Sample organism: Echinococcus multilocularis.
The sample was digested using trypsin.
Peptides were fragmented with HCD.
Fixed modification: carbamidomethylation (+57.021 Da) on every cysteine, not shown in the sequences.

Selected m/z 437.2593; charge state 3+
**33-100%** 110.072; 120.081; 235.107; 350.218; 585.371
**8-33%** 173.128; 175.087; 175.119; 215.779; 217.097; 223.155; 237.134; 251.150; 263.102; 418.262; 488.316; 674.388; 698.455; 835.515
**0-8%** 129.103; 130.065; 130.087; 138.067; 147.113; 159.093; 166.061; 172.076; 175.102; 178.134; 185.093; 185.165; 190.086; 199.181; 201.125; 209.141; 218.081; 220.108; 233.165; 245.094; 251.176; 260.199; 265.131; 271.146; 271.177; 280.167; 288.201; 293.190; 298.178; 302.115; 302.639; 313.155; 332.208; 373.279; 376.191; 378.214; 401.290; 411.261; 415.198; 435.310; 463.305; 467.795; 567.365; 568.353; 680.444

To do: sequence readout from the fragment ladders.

The uncharged mass of the precursor at m/z 437.2593 (3+) is 1308.756 Da.

y series, C-terminal residue first, counted from water plus a proton (19.018):
y1 175.119: +156.101 = R
y2 288.201: +113.082 = L/I
y3 401.290: +113.089 = L/I
y4 488.316: +87.026 = S
y5 585.371: +97.055 = P
y6 698.455: +113.084 = L/I
y7 835.515: +137.060 = H
Remainder from the last y ion to MH+: 474.25 = a gap, not read here

Sequence with mass gaps: [gap 474.25]HLPSLLR. Read L as L or I.

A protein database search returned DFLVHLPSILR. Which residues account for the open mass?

- DFLV: calculated 474.248, observed 474.25
The whole peptide comes to 1308.755 Da, against 1308.756 measured.

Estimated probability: 0.99
Matched peaks:
* 175.119 = y1
* 288.201 = y2
* 401.290 = y3
* 488.316 = y4
* 585.371 = y5
* 293.190 = y5^2
* 698.455 = y6
* 835.515 = y7
* 418.262 = y7^2
* 467.795 = y8^2
* 263.102 = b2
* 271.177 = y2-NH3
* 567.365 = y5-H2O
* 680.444 = y6-H2O
* 245.094 = b2-H2O
* 235.107 = a2
* 173.128 = internal SI-CO
* 185.093 = internal PS
* 201.125 = internal SI
* 209.141 = internal VH-CO
* 223.155 = internal HL-CO
* 237.134 = internal VH
* 251.150 = internal HL
* 280.167 = internal LPS-H2O
* 298.178 = internal LPS
* 350.218 = internal LVH
* 411.261 = internal LPSI
* 463.305 = internal LVHL
* 110.072 = H immonium
* 120.081 = F immonium